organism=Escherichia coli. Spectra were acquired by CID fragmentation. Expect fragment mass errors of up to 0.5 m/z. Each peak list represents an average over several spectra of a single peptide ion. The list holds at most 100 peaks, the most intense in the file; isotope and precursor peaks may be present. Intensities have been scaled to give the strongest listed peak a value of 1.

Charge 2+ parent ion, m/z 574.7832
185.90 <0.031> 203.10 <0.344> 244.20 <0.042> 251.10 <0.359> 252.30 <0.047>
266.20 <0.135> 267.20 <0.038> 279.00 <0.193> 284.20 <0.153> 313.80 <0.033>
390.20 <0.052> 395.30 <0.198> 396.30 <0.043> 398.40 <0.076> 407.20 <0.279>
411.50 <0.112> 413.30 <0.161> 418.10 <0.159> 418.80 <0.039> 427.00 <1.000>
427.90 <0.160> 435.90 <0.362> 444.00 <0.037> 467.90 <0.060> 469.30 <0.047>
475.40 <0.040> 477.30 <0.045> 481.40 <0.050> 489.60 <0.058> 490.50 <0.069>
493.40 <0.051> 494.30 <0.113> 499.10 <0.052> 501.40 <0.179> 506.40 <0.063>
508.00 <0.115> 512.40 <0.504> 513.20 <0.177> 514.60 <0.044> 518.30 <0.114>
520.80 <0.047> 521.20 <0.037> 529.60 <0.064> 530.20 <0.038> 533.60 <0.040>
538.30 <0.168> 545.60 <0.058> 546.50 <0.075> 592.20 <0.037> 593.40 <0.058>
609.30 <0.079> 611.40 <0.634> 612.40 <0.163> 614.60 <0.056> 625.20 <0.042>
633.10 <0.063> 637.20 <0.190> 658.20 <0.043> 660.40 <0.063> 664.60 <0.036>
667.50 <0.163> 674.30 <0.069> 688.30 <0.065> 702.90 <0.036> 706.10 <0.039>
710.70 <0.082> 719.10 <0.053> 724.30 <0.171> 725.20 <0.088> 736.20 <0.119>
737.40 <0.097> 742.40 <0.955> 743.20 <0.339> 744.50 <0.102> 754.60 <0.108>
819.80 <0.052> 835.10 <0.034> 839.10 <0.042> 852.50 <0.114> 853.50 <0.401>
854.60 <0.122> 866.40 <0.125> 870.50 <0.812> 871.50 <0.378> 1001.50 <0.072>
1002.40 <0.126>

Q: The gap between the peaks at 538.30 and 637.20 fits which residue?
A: A gap of 98.90 fits valine (V), residue mass 99.07.

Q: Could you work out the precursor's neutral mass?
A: 1147.552 Da; that is (m/z − 1.00728) times 2.

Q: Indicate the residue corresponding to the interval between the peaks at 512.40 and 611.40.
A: The separation is 99.00, consistent with valine (V) at residue mass 99.07.

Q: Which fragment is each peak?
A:
284.20 y2+ +HK
413.30 y3+ +E
512.40 y4+ +V
611.40 y5+ +V
742.40 y6+ +M
870.50 y7+ +Q
435.90 y7++
1001.50 y8+ +M
501.40 y8++
407.20 b3+ +FMQ
538.30 b4+ +M
637.20 b5+ +V
1002.40 b8+ +VEH
266.20 y2-H2O+
395.30 y3-H2O+
494.30 y4-H2O+
593.40 y5-H2O+
852.50 y7-H2O+
853.50 y7-NH3+
390.20 b3-NH3+
521.20 b4-NH3+
251.10 a2+
609.30 a5+
612.40 y5+ isotope
854.60 y7-NH3+ isotope
871.50 y7+ isotope

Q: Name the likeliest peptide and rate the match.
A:
#1 FMQMVVEHK | 0.99